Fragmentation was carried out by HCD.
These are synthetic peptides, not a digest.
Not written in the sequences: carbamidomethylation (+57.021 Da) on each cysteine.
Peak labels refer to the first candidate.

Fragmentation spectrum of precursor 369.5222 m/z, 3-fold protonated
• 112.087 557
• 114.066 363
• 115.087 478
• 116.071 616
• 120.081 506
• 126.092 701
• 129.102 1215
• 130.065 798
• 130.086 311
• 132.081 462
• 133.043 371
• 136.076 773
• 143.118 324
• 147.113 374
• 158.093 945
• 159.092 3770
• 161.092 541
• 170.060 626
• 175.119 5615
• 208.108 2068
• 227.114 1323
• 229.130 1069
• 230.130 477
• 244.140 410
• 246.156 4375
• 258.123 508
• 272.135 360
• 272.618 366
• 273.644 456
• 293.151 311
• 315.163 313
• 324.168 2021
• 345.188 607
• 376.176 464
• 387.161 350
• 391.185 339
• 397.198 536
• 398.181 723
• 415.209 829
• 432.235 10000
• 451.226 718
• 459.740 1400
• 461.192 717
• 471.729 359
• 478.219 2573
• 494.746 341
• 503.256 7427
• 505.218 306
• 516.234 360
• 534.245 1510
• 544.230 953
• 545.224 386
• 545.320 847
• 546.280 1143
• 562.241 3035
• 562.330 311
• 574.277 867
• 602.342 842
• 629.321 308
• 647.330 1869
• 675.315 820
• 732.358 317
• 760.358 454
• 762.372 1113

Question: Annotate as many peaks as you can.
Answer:
| m/z | ion |
|---|---|
| 175.119 | y1 +R |
| 246.156 | y2 +A |
| 432.235 | y3 +W |
| 545.320 | y4 +L |
| 602.342 | y5 +G |
| 762.372 | y6 +C |
| 459.740 | y7^2 +R |
| 503.256 | y8^2 +S |
| 345.188 | b3 +TSR |
| 505.218 | b4 +C |
| 562.241 | b5 +G |
| 158.093 | y1-17 |
| 229.130 | y2-17 |
| 415.209 | y3-17 |
| 208.108 | y3-17^2 |
| 451.226 | y7-17^2 |
| 494.746 | y8-17^2 |
| 544.230 | b5-18 |
| 272.618 | b5-18^2 |
| 161.092 | a2 |
| 534.245 | a5 |
| 230.130 | int(WA-28) |
| 244.140 | int(SR) |
| 258.123 | int(WA) |
| 461.192 | int(SRCG) |
| 112.087 | imm(R-17) |
| 133.043 | imm(C(cam)) |
| 159.092 | imm(W) |

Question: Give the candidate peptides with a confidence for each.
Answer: TSRCGLWAR
Estimated probability: 0.99

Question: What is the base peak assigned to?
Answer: m/z 432.235 is due to y3, that is, the last 3 residues (WAR), charge 1+.

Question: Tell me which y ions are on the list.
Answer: y1, y2, y3, y4, y5, y6, y7 and y8.